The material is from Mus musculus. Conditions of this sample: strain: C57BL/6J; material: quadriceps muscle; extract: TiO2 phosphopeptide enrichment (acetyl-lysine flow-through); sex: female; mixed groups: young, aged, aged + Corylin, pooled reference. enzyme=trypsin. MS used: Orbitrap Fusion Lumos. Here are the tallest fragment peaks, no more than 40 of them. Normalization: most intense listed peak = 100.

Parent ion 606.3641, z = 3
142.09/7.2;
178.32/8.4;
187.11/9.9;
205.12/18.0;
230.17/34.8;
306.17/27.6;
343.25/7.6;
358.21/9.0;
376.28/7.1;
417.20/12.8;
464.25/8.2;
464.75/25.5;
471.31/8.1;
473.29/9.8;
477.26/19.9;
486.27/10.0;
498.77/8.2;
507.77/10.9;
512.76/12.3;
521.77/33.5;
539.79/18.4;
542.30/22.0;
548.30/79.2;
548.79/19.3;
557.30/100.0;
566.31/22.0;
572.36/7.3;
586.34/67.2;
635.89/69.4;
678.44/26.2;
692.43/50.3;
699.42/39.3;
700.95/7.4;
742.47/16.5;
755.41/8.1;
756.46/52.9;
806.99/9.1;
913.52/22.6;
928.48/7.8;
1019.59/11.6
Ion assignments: 376.28 [y1] | 1019.59 [y6] | 343.25 [b1] | 471.31 [b2] | 586.34 [b3] | 699.42 [b4] | 913.52 [b6] | 230.17 [tag ion]
Leading candidate: [TMT6plex]-LQDLVDK[Lactyl]LQSK[TMT6plex], 0.70